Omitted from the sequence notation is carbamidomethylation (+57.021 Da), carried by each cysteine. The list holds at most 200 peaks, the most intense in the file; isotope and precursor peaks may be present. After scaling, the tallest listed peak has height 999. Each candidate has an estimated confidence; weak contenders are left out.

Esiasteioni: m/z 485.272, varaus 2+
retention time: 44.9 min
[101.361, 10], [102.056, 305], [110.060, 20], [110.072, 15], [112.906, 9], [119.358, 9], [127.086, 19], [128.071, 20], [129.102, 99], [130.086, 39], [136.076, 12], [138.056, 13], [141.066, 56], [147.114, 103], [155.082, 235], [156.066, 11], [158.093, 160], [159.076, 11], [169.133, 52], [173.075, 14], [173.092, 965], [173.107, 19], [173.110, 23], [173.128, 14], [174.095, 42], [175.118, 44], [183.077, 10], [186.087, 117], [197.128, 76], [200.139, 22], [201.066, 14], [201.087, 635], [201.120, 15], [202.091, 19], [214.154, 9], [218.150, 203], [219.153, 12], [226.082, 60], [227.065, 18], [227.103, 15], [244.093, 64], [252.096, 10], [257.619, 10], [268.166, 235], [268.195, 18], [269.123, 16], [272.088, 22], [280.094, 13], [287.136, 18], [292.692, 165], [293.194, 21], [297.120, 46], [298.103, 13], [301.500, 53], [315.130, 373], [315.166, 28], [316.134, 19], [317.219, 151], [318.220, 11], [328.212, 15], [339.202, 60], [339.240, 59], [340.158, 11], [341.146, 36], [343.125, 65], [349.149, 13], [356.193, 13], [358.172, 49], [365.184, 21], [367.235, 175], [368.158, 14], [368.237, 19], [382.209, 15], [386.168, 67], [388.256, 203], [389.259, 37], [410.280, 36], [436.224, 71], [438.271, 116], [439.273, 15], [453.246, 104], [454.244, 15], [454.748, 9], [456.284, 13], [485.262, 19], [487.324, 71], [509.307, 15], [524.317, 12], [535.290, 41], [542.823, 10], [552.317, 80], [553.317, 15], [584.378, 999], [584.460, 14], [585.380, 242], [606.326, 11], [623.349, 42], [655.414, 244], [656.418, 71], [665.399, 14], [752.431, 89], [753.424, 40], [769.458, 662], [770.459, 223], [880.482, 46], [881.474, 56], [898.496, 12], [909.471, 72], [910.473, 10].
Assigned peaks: Imm-E (102.056) | y1-H2O (129.102) | y1-NH3 (130.086) | y1 (147.114) | int(NA-CO) (158.093) | int(PV-CO) (169.133) | a2 (173.092) | b2-H2O (183.077) | int(NA) (186.087) | int(PV) (197.128) | y2-H2O (200.139) | b2 (201.087) | b2 isotope (202.091) | y2 (218.150) | y2 isotope (219.153) | int(EN-H2O) (226.082) | int(EN) (244.093) | int(APV) (268.166) | a3 (287.136) | y6++ (292.692) | y6++ isotope (293.194) | b3-H2O (297.120) | b3-NH3 (298.103) | b3 (315.130) | b3 isotope (316.134) | y3 (317.219) | y3 isotope (318.220) | y7++ (328.212) | int(APVA) (339.202) | a4 (358.172) | int(PVAV) (367.235) | b4-H2O (368.158) | int(PVAV) isotope (368.237) | int(NAPV) (382.209) | b4 (386.168) | y4 (388.256) | y4 isotope (389.259) | int(PVAVA) (438.271) | int(PVAVA) isotope (439.273) | y5 (487.324) | y6 (584.378) | y6 isotope (585.380) | y7 (655.414) | y7 isotope (656.418) | y8-NH3 (752.431) | y8 (769.458) | y8 isotope (770.459) | y9-H2O (880.482) | y9-NH3 (881.474) | y9 (898.496)
Likeliest peptide: AENAPVAVAK
Match confidence: 99%
Chemical formula: C42H72N12O14
Calculated mass: 968.5291 Da
Explained intensity: 82%
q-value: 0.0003
Neutral mass: 968.529 Da
Residues whose order the peaks leave open: none

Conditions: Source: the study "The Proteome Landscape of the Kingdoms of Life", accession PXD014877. Sample details: organism: Gallus gallus; fraction: high-pH fraction 7. enzyme=trypsin. Data were collected with HCD fragmentation on Q Exactive.